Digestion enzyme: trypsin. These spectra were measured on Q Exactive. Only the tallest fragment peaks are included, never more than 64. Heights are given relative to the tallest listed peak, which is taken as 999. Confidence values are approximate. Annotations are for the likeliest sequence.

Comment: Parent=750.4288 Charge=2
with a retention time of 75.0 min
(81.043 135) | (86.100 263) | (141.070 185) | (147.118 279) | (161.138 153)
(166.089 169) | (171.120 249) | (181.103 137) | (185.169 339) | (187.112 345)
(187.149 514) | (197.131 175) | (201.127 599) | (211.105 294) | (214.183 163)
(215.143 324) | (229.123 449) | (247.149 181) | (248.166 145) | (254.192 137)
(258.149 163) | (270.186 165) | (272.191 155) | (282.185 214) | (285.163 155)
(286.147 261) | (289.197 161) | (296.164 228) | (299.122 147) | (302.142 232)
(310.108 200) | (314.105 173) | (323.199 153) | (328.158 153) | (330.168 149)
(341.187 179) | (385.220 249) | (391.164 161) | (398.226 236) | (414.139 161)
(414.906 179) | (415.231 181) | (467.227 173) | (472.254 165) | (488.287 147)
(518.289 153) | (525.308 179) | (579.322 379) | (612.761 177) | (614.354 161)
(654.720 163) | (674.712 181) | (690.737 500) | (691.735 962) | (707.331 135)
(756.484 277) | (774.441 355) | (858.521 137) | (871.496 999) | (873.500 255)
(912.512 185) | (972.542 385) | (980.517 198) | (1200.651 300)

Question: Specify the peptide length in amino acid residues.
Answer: Number of residues: 14.

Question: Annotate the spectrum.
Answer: a1 86.100; y1 147.118; b2 201.127; y2-17 258.149; a3 272.191; b3-18 282.185; int(PTS) 286.147; int(TPP) 296.164; int(SVD) 302.142; int(DLT) 330.168; b4 415.231; y7 774.441; y8 871.496; y9 972.542; y11 1200.651

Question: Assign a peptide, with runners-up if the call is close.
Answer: LSVDLTPPTSTIQK
Reliability: very strong, 99%

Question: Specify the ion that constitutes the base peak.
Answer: The signal at m/z 871.496 is annotated y8: the last 8 residues (PPTSTIQK), charge 1+.

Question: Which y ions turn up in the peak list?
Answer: y1, y7, y8, y9 and y11.

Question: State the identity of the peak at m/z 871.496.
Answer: mz=871.496; ion=y8; description=the last 8 residues (PPTSTIQK), charge 1+

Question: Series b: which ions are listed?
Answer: b2 and b4.